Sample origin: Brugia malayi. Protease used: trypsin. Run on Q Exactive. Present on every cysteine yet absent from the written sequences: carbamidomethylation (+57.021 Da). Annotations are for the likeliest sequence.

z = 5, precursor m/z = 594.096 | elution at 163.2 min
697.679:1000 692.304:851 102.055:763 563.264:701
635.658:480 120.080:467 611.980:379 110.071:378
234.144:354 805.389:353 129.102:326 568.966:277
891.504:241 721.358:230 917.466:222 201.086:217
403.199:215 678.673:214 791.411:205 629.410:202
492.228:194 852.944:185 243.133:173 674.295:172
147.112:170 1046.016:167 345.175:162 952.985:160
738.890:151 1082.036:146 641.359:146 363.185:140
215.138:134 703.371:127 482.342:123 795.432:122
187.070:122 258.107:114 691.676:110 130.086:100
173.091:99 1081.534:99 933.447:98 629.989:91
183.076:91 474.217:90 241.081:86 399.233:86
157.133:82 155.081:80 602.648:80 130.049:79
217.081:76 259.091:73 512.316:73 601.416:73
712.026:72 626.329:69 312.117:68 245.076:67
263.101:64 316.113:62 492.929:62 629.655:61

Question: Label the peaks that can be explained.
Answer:
- 697.679: b(18)^3
- 692.304: y(6)
- 102.055: Imm-E
- 563.264: y(5)
- 635.658: b(16)^3
- 611.980: b(15)^3
- 110.071: Imm-H
- 234.144: y(2)
- 805.389: y(7)
- 129.102: y(1)-H2O
- 568.966: b(14)^3
- 721.358: b(19)^3
- 917.466: b(15)^2
- 201.086: int(EA)
- 403.199: y(7)^2
- 678.673: b(17)^3
- 492.228: y(4)
- 852.944: b(14)^2
- 243.133: int(LE)
- 674.295: y(6)-H2O
- 147.112: y(1)
- 1046.016: b(18)^2
- 345.175: y(3)-H2O
- 952.985: b(16)^2
- 738.890: b(12)^2
- 1082.036: b(19)^2 13C
- 641.359: b(5)
- 363.185: y(3)
- 215.138: int(LE-CO)
- 703.371: b(11)^2
- 795.432: b(13)^2
- 187.070: int(EG)
- 258.107: int(AEG)
- 130.086: y(1)-NH3
- 173.091: y(3)-H2O^2
- 1081.534: b(19)^2
- 933.447: y(9)
- 183.076: int(EA-H2O)
- 474.217: y(4)-H2O
- 241.081: int(EE-H2O)
- 399.233: b(3)
- 217.081: int(ES)
- 259.091: int(EE)
- 512.316: b(4)
- 626.329: b(10)-NH3^2
- 245.076: int(DE)
- 316.113: int(DEA)
- 492.929: b(12)^3

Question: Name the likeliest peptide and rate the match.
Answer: RLEIEKEELQHALDEAEGALEAEESK
Certainty: almost certain, 99%

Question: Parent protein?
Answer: Bm3307 (bma-unc-54.1, A0A0H5S2M8), residues 1525 to 1550 (other genes whose proteins hold it: 3).

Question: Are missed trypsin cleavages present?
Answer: 2 left uncut: after R1 and K6.

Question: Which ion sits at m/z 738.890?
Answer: That peak, m/z 738.890, is b(12)^2: the first 12 residues (RLEIEKEELQHA), charge 2+.